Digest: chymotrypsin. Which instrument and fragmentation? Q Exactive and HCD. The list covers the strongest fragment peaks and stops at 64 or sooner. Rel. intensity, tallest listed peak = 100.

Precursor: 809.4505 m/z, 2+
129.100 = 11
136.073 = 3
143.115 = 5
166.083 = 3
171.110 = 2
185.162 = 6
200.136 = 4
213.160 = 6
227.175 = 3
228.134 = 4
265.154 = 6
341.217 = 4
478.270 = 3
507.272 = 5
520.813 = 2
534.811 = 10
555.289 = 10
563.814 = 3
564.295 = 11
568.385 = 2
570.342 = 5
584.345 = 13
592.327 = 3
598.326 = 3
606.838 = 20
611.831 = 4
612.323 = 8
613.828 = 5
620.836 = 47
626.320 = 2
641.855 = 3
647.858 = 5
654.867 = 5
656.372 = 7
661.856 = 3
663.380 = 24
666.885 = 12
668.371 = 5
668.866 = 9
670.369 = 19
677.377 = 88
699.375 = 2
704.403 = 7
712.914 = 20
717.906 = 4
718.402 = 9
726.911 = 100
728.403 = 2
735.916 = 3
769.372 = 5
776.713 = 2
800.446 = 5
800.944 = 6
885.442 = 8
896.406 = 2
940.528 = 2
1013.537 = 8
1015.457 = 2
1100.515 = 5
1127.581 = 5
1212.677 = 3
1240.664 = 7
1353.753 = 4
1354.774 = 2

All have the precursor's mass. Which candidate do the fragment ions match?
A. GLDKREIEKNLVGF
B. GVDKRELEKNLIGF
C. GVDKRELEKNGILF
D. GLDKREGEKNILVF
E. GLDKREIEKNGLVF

Final answer: D, GLDKREGEKNILVF.

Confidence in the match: 99%
Marked peaks: 166.083 y1, 265.154 y2, 666.885 y11(2+), 171.110 b2, 699.375 b6, 885.442 b8, 1013.537 b9, 507.272 b9(2+), 1127.581 b10, 564.295 b10(2+), 1240.664 b11, 620.836 b11(2+), 1353.753 b12, 677.377 b12(2+), 726.911 b13(2+), 555.289 b10-18(2+), 611.831 b11-18(2+), 612.323 b11-17(2+), 668.371 b12-18(2+), 668.866 b12-17(2+), 717.906 b13-18(2+), 718.402 b13-17(2+), 143.115 a2, 1212.677 a11, 800.446 prec-18(2+), 800.944 prec-17(2+), 213.160 int(LV), 227.175 int(IL), 228.134 int(NI), 341.217 int(NIL)